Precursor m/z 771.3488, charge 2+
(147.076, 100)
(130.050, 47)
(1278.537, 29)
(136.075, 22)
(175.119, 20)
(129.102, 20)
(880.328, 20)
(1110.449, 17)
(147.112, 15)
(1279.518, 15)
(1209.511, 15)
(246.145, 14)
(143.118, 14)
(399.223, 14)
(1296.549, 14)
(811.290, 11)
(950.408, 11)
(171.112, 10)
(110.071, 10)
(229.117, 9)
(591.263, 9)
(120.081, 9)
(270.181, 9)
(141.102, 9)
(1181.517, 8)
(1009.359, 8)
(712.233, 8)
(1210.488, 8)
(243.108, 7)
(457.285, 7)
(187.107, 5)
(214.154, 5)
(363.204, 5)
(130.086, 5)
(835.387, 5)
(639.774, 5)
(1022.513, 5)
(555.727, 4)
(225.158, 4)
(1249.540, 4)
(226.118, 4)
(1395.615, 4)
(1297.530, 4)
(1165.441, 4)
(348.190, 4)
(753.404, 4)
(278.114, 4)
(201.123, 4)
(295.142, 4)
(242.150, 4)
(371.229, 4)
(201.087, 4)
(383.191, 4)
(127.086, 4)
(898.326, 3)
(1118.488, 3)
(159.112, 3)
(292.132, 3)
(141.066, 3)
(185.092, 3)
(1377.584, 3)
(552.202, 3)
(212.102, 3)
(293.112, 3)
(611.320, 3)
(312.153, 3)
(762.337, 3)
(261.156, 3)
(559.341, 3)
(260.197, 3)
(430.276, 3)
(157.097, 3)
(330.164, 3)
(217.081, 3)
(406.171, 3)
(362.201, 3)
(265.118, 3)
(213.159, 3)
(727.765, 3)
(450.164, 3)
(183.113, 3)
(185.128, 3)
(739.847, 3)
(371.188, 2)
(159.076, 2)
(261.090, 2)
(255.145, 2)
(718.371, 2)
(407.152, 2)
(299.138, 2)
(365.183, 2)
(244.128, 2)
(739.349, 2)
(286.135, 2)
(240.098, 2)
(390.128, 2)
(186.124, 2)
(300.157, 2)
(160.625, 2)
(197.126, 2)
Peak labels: 147.076 y(1), 246.145 y(2), 171.112 b(2), 270.181 b(3), 399.223 b(4), 835.387 b(8), 1110.449 b(10), 555.727 b(10)^2, 1209.511 b(11), 1296.549 b(12), 1395.615 b(13), 130.050 y(1)-17, 229.117 y(2)-17, 1278.537 b(12)-18, 639.774 b(12)-18^2, 143.118 a(2), 371.229 a(4), 1181.517 a(11), 762.337 precursor-18^2, 129.102 GV-28 internal, 157.097 GV internal, 159.112 VS-28 internal, 185.092 PS internal, 187.107 VS internal, 383.191 GVEP internal, 552.202 PSHDD internal, 712.233 PSHDDC[+57.0215] internal, 110.071 imm. H
First choice: LGVEPSHDDC[+57.0215]VSVQ
Est. probability: 0.99
Elemental formula: C63H100N18O25S; Error: +0.2 ppm; Matched intensity: 52%; Bonds covered: 8 of 13; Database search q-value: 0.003; Species: Mus musculus; Observed mass: 1540.683 Da; Termini: one end was not made by the enzyme; Residues whose order the peaks leave open: L1-G2, P5-D8, D9-C10

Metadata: The sample comes from Mus musculus. Conditions of this sample: genotype: wild type. Proteolysis was carried out with trypsin. Fragmentation: HCD; instrument: Q Exactive Plus.